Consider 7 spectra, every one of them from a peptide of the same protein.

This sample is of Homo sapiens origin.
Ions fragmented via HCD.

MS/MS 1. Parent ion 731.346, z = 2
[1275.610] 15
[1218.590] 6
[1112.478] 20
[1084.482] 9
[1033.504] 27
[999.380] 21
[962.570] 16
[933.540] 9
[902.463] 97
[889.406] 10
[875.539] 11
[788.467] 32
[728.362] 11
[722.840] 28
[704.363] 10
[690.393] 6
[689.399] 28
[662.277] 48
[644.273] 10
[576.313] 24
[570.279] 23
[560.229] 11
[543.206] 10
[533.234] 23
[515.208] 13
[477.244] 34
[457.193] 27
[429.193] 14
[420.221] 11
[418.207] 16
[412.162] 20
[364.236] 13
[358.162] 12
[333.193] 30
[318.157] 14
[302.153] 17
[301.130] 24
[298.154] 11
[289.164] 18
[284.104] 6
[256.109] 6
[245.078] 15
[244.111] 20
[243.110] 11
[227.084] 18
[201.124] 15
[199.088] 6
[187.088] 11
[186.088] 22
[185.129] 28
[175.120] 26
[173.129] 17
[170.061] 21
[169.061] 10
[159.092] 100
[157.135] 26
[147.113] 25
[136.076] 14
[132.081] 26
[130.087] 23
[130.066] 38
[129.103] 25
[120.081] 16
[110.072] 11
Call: WGGQMPTEELWK - 99%
Ions assigned: [(129.103, "y1-H2O"), (130.087, "y1-NH3"), (147.113, "y1"), (159.092, "Imm-W"), (243.110, "GGQ internal"), (244.111, "b2"), (301.130, "b3"), (333.193, "y2"), (412.162, "b4-NH3"), (429.193, "b4"), (457.193, "PTEE internal"), (543.206, "b5-NH3"), (560.229, "b5"), (570.279, "PTEEL internal"), (704.363, "y5"), (722.840, "precursor-NH3++"), (902.463, "y7"), (999.380, "b9-NH3"), (1033.504, "y8"), (1112.478, "b10-NH3"), (1218.590, "y10"), (1275.610, "y11")]

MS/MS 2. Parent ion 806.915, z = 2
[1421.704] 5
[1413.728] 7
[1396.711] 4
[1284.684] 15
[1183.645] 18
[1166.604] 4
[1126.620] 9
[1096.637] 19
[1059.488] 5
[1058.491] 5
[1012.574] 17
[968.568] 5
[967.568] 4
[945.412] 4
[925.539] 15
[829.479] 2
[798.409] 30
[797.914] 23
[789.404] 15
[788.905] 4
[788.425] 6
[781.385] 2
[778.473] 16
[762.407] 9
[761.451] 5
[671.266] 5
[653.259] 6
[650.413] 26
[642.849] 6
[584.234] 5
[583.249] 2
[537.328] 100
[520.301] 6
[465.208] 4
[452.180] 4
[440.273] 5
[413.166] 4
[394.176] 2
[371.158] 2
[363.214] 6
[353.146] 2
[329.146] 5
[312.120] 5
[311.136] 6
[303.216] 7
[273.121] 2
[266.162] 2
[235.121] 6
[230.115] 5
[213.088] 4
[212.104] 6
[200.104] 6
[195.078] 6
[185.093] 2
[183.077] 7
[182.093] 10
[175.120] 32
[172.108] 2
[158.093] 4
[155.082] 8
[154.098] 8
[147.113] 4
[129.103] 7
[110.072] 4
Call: QAETGNSFQLPHKR - 99%
Ions assigned: [(110.072, "Imm-H"), (158.093, "y1-NH3"), (172.108, "a2"), (175.120, "y1"), (182.093, "b2-H2O"), (183.077, "b2-NH3"), (200.104, "b2"), (235.121, "PH internal"), (266.162, "HK internal"), (273.121, "TGN internal"), (303.216, "y2"), (311.136, "b3-H2O"), (312.120, "b3-NH3"), (329.146, "b3"), (363.214, "PHK internal"), (413.166, "b4-NH3"), (440.273, "y3"), (520.301, "y4-NH3"), (537.328, "y4"), (583.249, "b6-H2O"), (584.234, "b6-NH3"), (642.849, "y11++"), (650.413, "y5"), (671.266, "b7-NH3"), (761.451, "y6-NH3"), (778.473, "y6"), (797.914, "precursor-H2O++"), (798.409, "precursor-NH3++"), (925.539, "y7"), (945.412, "b9-H2O"), (1012.574, "y8"), (1058.491, "b10-H2O"), (1059.488, "b10-NH3"), (1126.620, "y9"), (1166.604, "y10-NH3"), (1183.645, "y10"), (1284.684, "y11"), (1396.711, "y12-NH3"), (1413.728, "y12"), (1421.704, "b13-NH3")]

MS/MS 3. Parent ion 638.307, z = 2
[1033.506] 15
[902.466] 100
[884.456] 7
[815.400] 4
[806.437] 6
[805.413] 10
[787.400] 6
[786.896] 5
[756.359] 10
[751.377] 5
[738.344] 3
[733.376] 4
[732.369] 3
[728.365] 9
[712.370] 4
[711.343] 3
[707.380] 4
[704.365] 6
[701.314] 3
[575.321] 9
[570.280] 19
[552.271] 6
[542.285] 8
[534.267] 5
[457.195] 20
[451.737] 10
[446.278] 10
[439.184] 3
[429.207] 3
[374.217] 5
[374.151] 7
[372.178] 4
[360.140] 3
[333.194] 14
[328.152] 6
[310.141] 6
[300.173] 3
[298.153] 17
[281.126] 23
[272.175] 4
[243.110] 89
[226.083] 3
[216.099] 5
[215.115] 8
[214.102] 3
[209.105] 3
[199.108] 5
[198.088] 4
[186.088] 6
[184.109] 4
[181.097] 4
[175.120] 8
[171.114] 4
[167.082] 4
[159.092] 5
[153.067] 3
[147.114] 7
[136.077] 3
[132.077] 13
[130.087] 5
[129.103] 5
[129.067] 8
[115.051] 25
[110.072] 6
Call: GGQMPTEELWK - 99%
Ions assigned: [(115.051, "b2"), (129.103, "y1-H2O"), (130.087, "y1-NH3"), (147.114, "y1"), (159.092, "Imm-W"), (171.114, "PT-CO internal"), (181.097, "PT-H2O internal"), (186.088, "GQ internal"), (199.108, "PT internal"), (215.115, "a3"), (226.083, "b3-NH3"), (243.110, "b3"), (272.175, "LW-CO internal"), (300.173, "LW internal"), (310.141, "PTE-H2O internal"), (328.152, "PTE internal"), (333.194, "y2"), (360.140, "TEE internal"), (372.178, "EEL internal"), (374.151, "b4"), (446.278, "y3"), (451.737, "y7++"), (457.195, "PTEE internal"), (570.280, "PTEEL internal"), (575.321, "y4"), (704.365, "y5"), (756.359, "PTEELW internal"), (787.400, "y6-H2O"), (805.413, "y6"), (884.456, "y7-H2O"), (902.466, "y7"), (1033.506, "y8")]

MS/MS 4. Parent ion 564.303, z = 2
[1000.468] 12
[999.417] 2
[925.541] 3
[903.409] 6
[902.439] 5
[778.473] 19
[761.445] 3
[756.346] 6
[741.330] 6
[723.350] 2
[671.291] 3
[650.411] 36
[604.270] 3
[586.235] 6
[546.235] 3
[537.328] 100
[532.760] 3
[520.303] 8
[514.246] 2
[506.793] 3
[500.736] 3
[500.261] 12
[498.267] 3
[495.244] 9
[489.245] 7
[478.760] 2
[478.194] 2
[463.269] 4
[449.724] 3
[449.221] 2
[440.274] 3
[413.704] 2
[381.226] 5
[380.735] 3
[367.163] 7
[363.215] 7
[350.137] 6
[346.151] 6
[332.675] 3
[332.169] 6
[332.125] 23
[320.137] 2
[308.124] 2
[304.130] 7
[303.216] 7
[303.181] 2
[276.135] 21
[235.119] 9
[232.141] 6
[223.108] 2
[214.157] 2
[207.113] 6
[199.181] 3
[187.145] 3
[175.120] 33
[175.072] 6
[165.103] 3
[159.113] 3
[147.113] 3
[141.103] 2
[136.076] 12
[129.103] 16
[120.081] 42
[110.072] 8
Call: N[Deamidated]SFQLPHKR - 99%
Ions assigned: [(110.072, "Imm-H"), (120.081, "Imm-F"), (175.072, "a2"), (175.120, "y1"), (235.119, "PH internal"), (276.135, "FQ internal"), (303.216, "y2"), (332.125, "b3-H2O"), (350.137, "b3"), (363.215, "PHK internal"), (381.226, "y6-NH3++"), (440.274, "y3"), (463.269, "y7++"), (478.194, "b4"), (506.793, "y8++"), (520.303, "y4-NH3"), (537.328, "y4"), (650.411, "y5"), (761.445, "y6-NH3"), (778.473, "y6"), (925.541, "y7")]

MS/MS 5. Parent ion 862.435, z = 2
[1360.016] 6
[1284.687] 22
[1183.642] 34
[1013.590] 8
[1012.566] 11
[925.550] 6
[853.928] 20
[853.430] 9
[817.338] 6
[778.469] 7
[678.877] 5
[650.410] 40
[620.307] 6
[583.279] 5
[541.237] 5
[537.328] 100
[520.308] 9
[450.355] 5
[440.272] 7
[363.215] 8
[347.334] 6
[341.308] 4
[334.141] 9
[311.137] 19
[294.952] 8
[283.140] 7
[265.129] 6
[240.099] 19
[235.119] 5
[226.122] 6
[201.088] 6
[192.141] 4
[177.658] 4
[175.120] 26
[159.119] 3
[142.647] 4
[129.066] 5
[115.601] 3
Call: [Gln->pyro-Glu]-QQAETGNSFQLPHKR - 99%
Ions assigned: [(175.120, "y1"), (201.088, "AE internal"), (235.119, "PH internal"), (240.099, "b2"), (283.140, "a3"), (311.137, "b3"), (363.215, "PHK internal"), (440.272, "y3"), (520.308, "y4-NH3"), (537.328, "y4"), (650.410, "y5"), (778.469, "y6"), (853.430, "precursor-H2O++"), (853.928, "precursor-NH3++"), (925.550, "y7"), (1012.566, "y8"), (1183.642, "y10"), (1284.687, "y11")]

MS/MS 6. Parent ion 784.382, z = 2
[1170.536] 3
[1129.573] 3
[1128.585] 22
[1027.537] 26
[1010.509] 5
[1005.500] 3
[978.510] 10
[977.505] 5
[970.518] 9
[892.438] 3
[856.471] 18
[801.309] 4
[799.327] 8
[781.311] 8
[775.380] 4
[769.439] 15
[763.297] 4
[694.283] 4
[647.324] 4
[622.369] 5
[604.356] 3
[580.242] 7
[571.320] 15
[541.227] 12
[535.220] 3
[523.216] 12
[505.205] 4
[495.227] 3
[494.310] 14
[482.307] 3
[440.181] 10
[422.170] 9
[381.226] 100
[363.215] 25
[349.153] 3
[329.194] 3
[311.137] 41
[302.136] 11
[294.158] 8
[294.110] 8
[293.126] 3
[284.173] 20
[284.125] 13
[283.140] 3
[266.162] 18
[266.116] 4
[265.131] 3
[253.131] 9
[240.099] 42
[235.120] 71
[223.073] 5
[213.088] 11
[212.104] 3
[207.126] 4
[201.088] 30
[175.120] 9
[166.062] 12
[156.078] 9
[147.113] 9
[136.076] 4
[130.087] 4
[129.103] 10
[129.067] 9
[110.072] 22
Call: [Gln->pyro-Glu]-QQAETGNSFQLPHK - 99%
Ions assigned: [(110.072, "Imm-H"), (129.103, "y1-H2O"), (130.087, "y1-NH3"), (147.113, "y1"), (201.088, "AE internal"), (207.126, "PH-CO internal"), (212.104, "a2"), (223.073, "b2-NH3"), (235.120, "PH internal"), (240.099, "b2"), (266.162, "y2-H2O"), (283.140, "a3"), (284.125, "AET-H2O internal"), (284.173, "y2"), (293.126, "b3-H2O"), (294.110, "b3-NH3"), (302.136, "AET internal"), (311.137, "b3"), (349.153, "NSF internal"), (363.215, "y3-H2O"), (381.226, "y3"), (422.170, "b4-H2O"), (440.181, "b4"), (494.310, "y4"), (523.216, "b5-H2O"), (541.227, "b5"), (580.242, "b6-H2O"), (622.369, "y5"), (694.283, "b7-H2O"), (769.439, "y6"), (775.380, "precursor-H2O++"), (781.311, "b8-H2O"), (799.327, "b8"), (856.471, "y7"), (970.518, "y8"), (1010.509, "y9-NH3"), (1027.537, "y9"), (1128.585, "y10")]

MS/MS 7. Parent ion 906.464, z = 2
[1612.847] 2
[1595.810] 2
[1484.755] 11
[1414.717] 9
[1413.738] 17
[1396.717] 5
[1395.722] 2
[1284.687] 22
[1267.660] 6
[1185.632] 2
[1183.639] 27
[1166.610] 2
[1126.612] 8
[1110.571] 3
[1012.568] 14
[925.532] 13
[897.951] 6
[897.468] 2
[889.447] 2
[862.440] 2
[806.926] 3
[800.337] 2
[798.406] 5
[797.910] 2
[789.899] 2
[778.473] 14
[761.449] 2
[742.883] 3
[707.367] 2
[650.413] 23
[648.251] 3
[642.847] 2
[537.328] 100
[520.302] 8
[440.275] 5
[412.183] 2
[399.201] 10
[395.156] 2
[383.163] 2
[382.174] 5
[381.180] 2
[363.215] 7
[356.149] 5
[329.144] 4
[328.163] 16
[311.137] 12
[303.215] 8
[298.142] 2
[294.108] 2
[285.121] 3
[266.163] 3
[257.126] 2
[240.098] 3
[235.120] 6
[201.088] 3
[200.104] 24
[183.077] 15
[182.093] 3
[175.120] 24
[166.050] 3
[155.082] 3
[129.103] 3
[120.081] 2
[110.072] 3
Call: AQQAETGNSFQLPHKR - 99%
Ions assigned: [(110.072, "Imm-H"), (120.081, "Imm-F"), (175.120, "y1"), (182.093, "b2-H2O"), (183.077, "b2-NH3"), (200.104, "b2"), (201.088, "AE internal"), (235.120, "PH internal"), (257.126, "QQ internal"), (266.163, "HK internal"), (303.215, "y2"), (311.137, "b3-NH3"), (328.163, "b3"), (363.215, "PHK internal"), (382.174, "b4-NH3"), (399.201, "b4"), (440.275, "y3"), (520.302, "y4-NH3"), (537.328, "y4"), (642.847, "y11++"), (650.413, "y5"), (707.367, "y12++"), (742.883, "y13++"), (761.449, "y6-NH3"), (778.473, "y6"), (797.910, "y14-H2O++"), (798.406, "y14-NH3++"), (862.440, "y15-NH3++"), (897.468, "precursor-H2O++"), (897.951, "precursor-NH3++"), (925.532, "y7"), (1012.568, "y8"), (1126.612, "y9"), (1166.610, "y10-NH3"), (1183.639, "y10"), (1267.660, "y11-NH3"), (1284.687, "y11"), (1395.722, "y12-H2O"), (1396.717, "y12-NH3"), (1413.738, "y12"), (1484.755, "y13"), (1595.810, "y14-NH3")]

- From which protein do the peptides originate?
  Insulin-like peptide INSL5 (INSL5, Q9Y5Q6).

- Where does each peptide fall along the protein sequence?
  AQQAETGNSFQLPHKR (56-71), QQAETGNSFQLPHK (57-70), QQAETGNSFQLPHKR (57-71), QAETGNSFQLPHKR (58-71), NSFQLPHKR (63-71), WGGQMPTEELWK (94-105), GGQMPTEELWK (95-105).

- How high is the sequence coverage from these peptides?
  The sequence coverage is 28 of 135 residues, equal to 21%.